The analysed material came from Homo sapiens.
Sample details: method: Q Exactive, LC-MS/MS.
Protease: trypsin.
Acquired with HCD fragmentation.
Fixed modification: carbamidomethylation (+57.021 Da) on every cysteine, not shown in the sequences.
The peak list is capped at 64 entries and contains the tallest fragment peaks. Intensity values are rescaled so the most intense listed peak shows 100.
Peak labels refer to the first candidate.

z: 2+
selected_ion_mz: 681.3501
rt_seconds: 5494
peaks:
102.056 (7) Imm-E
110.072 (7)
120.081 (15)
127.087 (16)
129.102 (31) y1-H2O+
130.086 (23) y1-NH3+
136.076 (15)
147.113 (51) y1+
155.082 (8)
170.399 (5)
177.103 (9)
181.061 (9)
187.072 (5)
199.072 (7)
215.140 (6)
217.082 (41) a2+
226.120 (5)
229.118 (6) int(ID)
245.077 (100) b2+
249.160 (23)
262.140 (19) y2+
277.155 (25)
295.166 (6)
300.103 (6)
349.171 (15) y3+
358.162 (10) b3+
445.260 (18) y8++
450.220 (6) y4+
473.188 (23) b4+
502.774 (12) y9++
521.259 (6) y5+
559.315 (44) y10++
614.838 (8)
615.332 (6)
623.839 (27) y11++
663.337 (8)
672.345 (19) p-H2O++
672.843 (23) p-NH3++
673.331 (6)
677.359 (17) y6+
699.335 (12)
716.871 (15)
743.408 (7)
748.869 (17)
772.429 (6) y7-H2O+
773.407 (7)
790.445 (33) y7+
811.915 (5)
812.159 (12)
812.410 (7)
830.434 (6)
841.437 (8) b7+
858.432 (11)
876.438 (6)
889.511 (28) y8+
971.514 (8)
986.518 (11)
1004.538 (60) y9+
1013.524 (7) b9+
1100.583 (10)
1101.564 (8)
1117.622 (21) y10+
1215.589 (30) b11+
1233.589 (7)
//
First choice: DEIDVLRATSDK
Match confidence: 0.99
Could also be: none found
Modifications: none
Molecular formula: C56H96N16O23
Theoretical neutral mass: 1360.6834 Da
Precursor mass error: +1.6 ppm
Share of listed intensity explained: 67%
Protein: Protein Hook homolog 1 (HOOK1, Q9UJC3)
Neutral mass: 1360.686 Da